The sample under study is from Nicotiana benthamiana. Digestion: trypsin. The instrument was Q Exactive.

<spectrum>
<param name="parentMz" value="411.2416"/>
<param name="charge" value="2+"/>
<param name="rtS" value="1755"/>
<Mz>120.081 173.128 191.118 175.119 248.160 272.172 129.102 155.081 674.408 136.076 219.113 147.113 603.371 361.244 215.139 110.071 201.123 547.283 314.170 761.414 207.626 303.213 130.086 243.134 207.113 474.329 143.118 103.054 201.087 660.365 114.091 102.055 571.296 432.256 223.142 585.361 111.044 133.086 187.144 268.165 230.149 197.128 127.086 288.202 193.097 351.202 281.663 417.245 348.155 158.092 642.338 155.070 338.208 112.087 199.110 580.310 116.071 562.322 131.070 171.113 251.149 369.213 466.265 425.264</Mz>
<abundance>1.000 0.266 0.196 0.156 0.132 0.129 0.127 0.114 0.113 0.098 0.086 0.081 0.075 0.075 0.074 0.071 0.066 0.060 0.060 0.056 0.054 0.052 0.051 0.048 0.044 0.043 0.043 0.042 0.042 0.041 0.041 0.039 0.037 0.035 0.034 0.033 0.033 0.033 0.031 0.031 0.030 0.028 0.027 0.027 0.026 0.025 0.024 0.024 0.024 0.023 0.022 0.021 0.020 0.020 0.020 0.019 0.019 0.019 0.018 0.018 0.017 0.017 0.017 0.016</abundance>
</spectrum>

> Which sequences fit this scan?
1. FAEILTK [99%]

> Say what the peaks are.
102.055 (imm(E)); 120.081 (imm(F)); 129.102 (y1-H2O); 130.086 (y1-NH3); 147.113 (y1); 187.144 (internal LT-CO); 191.118 (a2); 197.128 (internal LT-H2O); 201.087 (internal AE); 215.139 (internal LT); 219.113 (b2); 230.149 (y2-H2O); 243.134 (internal EI); 248.160 (y2); 314.170 (internal AEI); 348.155 (b3); 361.244 (y3); 474.329 (y4); 585.361 (y5-H2O); 603.371 (y5); 674.408 (y6)

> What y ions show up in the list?
y1, y2, y3, y4, y5 and y6.